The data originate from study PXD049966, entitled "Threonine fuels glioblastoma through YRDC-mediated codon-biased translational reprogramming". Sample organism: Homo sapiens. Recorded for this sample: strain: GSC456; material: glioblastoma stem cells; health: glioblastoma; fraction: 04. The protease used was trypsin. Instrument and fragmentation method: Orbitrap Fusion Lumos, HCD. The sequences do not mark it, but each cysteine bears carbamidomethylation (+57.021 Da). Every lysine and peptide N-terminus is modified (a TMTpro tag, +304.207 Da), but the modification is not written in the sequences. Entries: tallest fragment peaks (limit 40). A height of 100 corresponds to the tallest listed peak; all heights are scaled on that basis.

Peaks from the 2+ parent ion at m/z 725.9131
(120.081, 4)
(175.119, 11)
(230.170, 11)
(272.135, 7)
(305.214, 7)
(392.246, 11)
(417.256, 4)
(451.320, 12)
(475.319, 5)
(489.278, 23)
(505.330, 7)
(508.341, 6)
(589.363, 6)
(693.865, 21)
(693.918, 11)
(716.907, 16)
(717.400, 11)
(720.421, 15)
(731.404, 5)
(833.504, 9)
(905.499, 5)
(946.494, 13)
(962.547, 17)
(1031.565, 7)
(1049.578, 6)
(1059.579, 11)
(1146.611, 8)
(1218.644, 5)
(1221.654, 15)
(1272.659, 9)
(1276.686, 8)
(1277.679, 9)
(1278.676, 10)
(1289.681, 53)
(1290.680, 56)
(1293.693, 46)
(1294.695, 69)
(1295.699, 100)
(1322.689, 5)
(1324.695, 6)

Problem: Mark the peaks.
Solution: y1 +R = 175.119 | y4 +SLN = 489.278 | y6 +LE = 731.404 | y8 +SQ = 946.494 | y9 +I = 1059.579 | b1 +S = 392.246 | b2 +I = 505.330 | b4 +SQ = 720.421 | b5 +L = 833.504 | b6 +E = 962.547 | b7 +S = 1049.578 | y2-NH3 = 272.135 | b7-H2O = 1031.565 | precursor-H2O++ = 716.907 | precursor-NH3++ = 717.400 | cleaved tag = 305.214

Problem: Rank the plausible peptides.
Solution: SISQLESLNR (high)

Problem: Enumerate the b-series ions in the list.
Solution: b1, b2, b4, b5, b6 and b7.

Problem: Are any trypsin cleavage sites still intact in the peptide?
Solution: Missed cleavages: none.

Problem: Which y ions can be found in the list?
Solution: y1, y4, y6, y8 and y9.